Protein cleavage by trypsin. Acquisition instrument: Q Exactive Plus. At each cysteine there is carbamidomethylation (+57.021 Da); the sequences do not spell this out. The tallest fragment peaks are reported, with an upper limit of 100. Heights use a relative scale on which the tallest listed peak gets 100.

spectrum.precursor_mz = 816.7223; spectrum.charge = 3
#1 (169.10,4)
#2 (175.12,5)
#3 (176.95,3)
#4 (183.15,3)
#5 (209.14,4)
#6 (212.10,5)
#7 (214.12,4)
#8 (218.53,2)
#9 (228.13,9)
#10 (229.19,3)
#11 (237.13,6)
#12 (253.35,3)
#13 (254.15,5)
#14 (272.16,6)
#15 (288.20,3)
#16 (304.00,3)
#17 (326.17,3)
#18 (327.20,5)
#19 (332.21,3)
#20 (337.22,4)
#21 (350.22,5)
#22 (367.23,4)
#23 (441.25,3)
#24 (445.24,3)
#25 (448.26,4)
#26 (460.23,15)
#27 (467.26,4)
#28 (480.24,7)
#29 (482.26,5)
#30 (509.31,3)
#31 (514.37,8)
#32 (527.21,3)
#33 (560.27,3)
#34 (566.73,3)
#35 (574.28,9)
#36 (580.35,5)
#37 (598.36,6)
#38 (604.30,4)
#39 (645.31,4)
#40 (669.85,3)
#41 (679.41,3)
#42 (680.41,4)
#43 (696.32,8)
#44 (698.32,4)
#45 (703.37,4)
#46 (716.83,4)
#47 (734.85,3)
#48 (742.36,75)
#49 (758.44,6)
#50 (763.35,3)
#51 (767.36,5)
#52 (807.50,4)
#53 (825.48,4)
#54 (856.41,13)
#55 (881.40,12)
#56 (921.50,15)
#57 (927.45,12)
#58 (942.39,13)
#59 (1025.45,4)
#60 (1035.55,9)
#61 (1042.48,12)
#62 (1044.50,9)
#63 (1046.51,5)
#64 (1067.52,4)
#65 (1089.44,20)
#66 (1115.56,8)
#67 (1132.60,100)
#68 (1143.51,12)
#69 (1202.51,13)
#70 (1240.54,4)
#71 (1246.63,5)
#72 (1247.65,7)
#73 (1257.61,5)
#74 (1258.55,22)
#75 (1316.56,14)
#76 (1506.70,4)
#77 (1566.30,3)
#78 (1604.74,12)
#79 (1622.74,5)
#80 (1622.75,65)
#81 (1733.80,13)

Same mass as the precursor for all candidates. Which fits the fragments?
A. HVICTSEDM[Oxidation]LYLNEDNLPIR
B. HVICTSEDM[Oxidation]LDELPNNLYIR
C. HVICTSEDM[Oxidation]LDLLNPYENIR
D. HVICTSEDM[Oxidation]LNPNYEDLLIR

Best fit: D
The counts of b and y ions that match are 9 for A, 10 for B, 9 for C and 15 for D.

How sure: confident
Peak identities: 175.12: y1, 288.20: y2, 514.37: y4, 758.44: y6, 921.50: y7, 1035.55: y8, 1132.60: y9, 1246.63: y10, 237.13: b2, 350.22: b3, 698.32: b6, 942.39: b8, 1089.44: b9, 1202.51: b10, 1316.56: b11, 1115.56: y9-NH3, 1604.74: y13-NH3, 1733.80: y14-NH3, 332.21: b3-H2O, 209.14: a2